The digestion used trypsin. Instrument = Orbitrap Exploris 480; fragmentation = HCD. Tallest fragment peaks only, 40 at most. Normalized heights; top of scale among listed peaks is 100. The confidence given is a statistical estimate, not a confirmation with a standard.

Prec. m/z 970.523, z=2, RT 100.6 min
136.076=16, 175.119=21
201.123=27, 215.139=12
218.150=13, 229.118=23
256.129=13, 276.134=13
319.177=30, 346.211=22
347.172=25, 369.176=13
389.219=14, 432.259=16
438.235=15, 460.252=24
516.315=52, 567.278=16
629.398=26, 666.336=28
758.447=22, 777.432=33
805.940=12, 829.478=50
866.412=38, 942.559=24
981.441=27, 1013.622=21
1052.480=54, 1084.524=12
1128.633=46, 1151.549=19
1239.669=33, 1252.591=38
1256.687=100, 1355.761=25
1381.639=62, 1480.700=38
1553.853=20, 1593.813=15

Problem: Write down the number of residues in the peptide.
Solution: Residues: 20.

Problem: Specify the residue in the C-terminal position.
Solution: The residue is lysine (K).

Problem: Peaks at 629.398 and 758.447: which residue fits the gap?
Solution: Delta = 129.049; match: glutamate (E) (residue mass 129.043).

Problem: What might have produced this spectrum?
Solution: DLTGPTVQDALAEIGLGAAK
Posterior probability: 99%

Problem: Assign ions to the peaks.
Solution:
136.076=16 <?>, 175.119=21 <?>
201.123=27 <a2>, 215.139=12 <int. LT>
218.150=13 <y2>, 229.118=23 <b2>
256.129=13 <int. TGP>, 276.134=13 <?>
319.177=30 <?>, 346.211=22 <y4>
347.172=25 <?>, 369.176=13 <b4-H2O>
389.219=14 <?>, 432.259=16 <?>
438.235=15 <?>, 460.252=24 <?>
516.315=52 <y6>, 567.278=16 <b6-H2O>
629.398=26 <y7>, 666.336=28 <?>
758.447=22 <y8>, 777.432=33 <y16^2>
805.940=12 <y17^2>, 829.478=50 <y9>
866.412=38 <?>, 942.559=24 <y10>
981.441=27 <b10-NH3>, 1013.622=21 <?>
1052.480=54 <?>, 1084.524=12 <?>
1128.633=46 <y12>, 1151.549=19 <?>
1239.669=33 <y13-NH3>, 1252.591=38 <?>
1256.687=100 <y13>, 1355.761=25 <y14>
1381.639=62 <?>, 1480.700=38 <?>
1553.853=20 <y16>, 1593.813=15 <?>